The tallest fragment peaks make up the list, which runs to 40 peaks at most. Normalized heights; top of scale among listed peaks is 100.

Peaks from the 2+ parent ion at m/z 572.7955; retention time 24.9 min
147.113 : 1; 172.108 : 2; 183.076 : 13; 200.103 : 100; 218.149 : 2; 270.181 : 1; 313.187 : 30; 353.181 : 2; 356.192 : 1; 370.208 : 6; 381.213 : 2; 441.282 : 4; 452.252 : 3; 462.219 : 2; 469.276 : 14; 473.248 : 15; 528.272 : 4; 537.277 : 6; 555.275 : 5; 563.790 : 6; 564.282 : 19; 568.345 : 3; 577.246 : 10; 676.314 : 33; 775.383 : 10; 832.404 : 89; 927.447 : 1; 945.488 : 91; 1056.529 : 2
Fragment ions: y1 = 147.11, y2 = 218.15, y4 = 462.22, y5 = 577.25, y6 = 676.31, y7 = 775.38, y8 = 832.40, y9 = 945.49, y9^2 = 473.25, y10^2 = 537.28, b2 = 200.10, b3 = 313.19, b4 = 370.21, b5 = 469.28, b6 = 568.35, b9 = 927.45, y10-NH3 = 1056.53, y10-H2O^2 = 528.27, b2-NH3 = 183.08, b4-NH3 = 353.18, b5-NH3 = 452.25, a2 = 172.11, a5 = 441.28, parent-H2O^2 = 563.79, parent-NH3^2 = 564.28, IGV internal = 270.18
Best candidate: AQIGVVDDEAK (0.99)
Molecular formula: C48H81N13O19; Monoisotopic mass: 1143.5772 Da; Precursor mass error: -0.6 ppm; Precursor neutral mass: 1143.576 Da; Order not fixed by the main ion series: D8-E9

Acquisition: Recorded for this sample: run type: standard. Note that fragmentation was by HCD. The peptides are synthetic standards.